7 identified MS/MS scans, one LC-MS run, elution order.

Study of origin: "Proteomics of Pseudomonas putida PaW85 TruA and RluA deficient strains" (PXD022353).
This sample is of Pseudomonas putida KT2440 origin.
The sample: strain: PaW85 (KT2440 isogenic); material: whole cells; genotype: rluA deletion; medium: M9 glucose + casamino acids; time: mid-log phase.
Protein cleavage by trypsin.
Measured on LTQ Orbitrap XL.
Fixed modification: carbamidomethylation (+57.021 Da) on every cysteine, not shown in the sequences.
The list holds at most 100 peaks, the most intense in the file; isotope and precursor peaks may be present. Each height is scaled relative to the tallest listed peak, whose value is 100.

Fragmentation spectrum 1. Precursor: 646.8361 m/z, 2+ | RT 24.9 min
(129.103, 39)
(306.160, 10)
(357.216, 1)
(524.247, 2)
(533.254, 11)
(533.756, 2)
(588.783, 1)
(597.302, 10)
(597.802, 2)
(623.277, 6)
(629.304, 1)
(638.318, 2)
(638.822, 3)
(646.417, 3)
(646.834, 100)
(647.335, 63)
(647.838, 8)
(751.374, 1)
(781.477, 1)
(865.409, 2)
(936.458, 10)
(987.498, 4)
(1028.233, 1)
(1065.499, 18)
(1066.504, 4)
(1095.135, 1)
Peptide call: VKEANKSTEMR
Certainty: near certain
Theoretical neutral mass: 1291.6554 Da; Matched intensity: 84%; Stretches of unproven order: S7-E9, M10-R11
Peak labels: 646.834 is prec++, 647.335 is prec++ 13C, 1065.499 is y9, 533.254 is y9++, 597.302 is y10++, 306.160 is y2, 936.458 is y8, 647.838 is prec++ 13C2, 623.277 is y5, 1066.504 is y9 13C, 987.498 is b9, 597.802 is y10++ 13C, 524.247 is y9-H2O++, 865.409 is y7, 533.756 is y9++ 13C, 638.318 is prec-NH3++, 751.374 is y6, 357.216 is b3, 588.783 is y10-NH3++

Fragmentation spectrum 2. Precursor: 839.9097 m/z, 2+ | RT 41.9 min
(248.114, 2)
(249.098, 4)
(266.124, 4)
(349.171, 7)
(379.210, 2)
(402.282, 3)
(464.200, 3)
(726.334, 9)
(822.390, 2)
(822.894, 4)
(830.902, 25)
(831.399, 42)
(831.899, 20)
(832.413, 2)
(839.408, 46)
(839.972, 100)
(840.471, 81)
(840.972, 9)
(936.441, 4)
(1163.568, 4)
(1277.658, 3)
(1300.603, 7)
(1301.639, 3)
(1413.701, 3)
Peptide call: QHLHNLSNATVDSDK
Certainty: very likely
Theoretical neutral mass: 1677.8071 Da; Matched intensity: 33%; Stretches of unproven order: Q1-H2, N5-L6, S7-V11, S13-K15
Peak labels: 831.399 is prec-NH3++, 830.902 is prec-H2O++, 831.899 is prec-NH3++ 13C, 349.171 is y3, 1300.603 is y12, 249.098 is b2-NH3, 1163.568 is y11, 266.124 is b2, 936.441 is y9, 1413.701 is y13, 464.200 is y4, 248.114 is b2-H2O, 379.210 is b3

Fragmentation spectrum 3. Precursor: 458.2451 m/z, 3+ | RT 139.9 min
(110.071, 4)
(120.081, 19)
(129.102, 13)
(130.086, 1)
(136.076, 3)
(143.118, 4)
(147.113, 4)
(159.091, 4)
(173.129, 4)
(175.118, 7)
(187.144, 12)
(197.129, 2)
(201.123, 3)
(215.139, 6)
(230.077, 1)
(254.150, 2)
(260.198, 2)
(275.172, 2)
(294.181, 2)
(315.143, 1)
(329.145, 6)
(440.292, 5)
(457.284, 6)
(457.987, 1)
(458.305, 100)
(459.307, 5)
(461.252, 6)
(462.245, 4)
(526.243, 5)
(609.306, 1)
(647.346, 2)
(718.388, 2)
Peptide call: VDGGVLNASVWQK
Certainty: near certain
Theoretical neutral mass: 1371.7147 Da; Matched intensity: 17%; Stretches of unproven order: V1-G4, V5-N7, S9-V10
Peak labels: 129.102 is y1-H2O, 461.252 is y3, 329.145 is b4, 147.113 is y1, 159.091 is immonium W, 647.346 is y5, 275.172 is y2, 718.388 is y6, 130.086 is y1-NH3, 230.077 is internal DGG

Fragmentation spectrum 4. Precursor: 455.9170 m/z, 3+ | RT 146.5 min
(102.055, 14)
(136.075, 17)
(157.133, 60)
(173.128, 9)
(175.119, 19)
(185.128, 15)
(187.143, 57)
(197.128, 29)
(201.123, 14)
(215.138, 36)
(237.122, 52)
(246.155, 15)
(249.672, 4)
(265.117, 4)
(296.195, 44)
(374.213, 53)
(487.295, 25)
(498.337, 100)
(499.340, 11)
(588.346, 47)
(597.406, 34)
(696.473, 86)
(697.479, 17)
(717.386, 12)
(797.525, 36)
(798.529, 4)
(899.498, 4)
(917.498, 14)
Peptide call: ALTYSLETLQAR
Certainty: near certain
Theoretical neutral mass: 1364.7300 Da; Matched intensity: 35%; Stretches of unproven order: A1-L2, T3-Y4, S5-L6
Peak labels: 157.133 is a2, 374.213 is y3, 588.346 is y5, 487.295 is y4, 175.119 is y1, 136.075 is immonium Y, 185.128 is b2, 246.155 is y2, 917.498 is y8, 102.055 is immonium E, 717.386 is y6, 899.498 is y8-H2O
Looks chimeric with: ITVVPILR, 2+, precursor 455.81. Ions: 215.138 is b2, 498.337 is y4, 597.406 is y5, 696.473 is y6, 797.525 is y7

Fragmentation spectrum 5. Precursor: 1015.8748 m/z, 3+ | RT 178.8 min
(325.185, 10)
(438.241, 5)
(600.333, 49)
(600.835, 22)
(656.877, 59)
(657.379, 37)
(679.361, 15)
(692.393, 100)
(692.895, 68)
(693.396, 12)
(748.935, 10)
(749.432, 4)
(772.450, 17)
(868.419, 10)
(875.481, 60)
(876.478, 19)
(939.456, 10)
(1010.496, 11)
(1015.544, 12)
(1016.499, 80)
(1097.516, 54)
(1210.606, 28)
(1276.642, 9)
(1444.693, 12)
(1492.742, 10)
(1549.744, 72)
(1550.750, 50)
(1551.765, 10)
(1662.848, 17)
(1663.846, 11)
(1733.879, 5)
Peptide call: NRLGHTPVPVQLAIGSEDNFQGQVDLIK
Certainty: very likely
Theoretical neutral mass: 3044.6043 Da; Matched intensity: 71%; Stretches of unproven order: N1-T6, P7-V8, P9-Q11, G15-E17, D18-Q21, G22-K28
Peak labels: 692.393 is b13++, 1549.744 is y14, 692.895 is b13++ 13C, 875.481 is b8, 656.877 is b12++, 1550.750 is y14 13C, 600.333 is b11++, 657.379 is b12++ 13C, 600.835 is b11++ 13C, 876.478 is b8 13C, 772.450 is y7, 679.361 is b6, 693.396 is b13++ 13C2, 748.935 is b14++, 325.185 is internal PVQ, 1551.765 is y14 13C2, 1276.642 is y11, 1733.879 is y16, 438.241 is b8++, 749.432 is b14++ 13C

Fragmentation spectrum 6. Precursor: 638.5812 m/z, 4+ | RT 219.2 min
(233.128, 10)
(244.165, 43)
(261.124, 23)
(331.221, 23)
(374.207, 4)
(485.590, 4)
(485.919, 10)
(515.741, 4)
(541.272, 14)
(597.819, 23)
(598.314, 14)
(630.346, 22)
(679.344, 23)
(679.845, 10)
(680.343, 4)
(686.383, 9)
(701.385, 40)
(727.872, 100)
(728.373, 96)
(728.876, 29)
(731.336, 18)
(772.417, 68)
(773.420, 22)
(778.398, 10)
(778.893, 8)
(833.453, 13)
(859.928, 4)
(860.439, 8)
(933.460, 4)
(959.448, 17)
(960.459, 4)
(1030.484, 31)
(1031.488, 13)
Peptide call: VKDFPVFYTPYIYFPIDDRR
Certainty: very likely
Theoretical neutral mass: 2550.2947 Da; Matched intensity: 57%; Stretches of unproven order: V1-V6, Y13-D18
Peak labels: 727.872 is y11++, 728.373 is y11++ 13C, 728.876 is y11++ 13C2, 331.221 is y2, 261.124 is internal PY, 679.344 is b11++, 597.819 is b10++, 541.272 is y8++, 833.453 is b7, 778.398 is y12++, 233.128 is internal PY-CO, 679.845 is b11++ 13C, 686.383 is b6, 778.893 is y12++ 13C, 933.460 is y14++, 374.207 is internal PYI, 680.343 is b11++ 13C2, 859.928 is y13++, 485.590 is y11+++

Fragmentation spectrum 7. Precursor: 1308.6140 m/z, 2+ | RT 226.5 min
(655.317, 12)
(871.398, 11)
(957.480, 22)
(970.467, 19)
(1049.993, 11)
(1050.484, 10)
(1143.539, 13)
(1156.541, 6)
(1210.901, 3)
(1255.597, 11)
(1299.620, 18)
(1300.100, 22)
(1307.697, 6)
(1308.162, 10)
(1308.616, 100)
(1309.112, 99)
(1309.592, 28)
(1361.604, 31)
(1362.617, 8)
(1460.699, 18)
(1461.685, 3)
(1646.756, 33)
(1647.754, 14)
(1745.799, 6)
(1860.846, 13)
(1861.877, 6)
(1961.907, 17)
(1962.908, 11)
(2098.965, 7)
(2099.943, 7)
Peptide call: GVDFVHTDVWVSMGEPIEAWGER
Certainty: very likely
Theoretical neutral mass: 2615.2115 Da; Matched intensity: 87%; Stretches of unproven order: G1-V5, S12-M13, G14-E15, P16-R23
Peak labels: 1308.616 is prec++, 1309.112 is prec++ 13C, 1646.756 is y14, 1361.604 is y12, 957.480 is y8, 1300.100 is prec-NH3++, 970.467 is b9, 1299.620 is prec-H2O++, 1460.699 is y13, 1961.907 is y17, 1647.754 is y14 13C, 1860.846 is y16, 1143.539 is y10, 655.317 is b6, 1049.993 is y18++, 871.398 is b8, 1255.597 is b11, 1962.908 is y17 13C, 1362.617 is y12 13C, 2098.965 is y18, 1745.799 is y15, 1156.541 is b10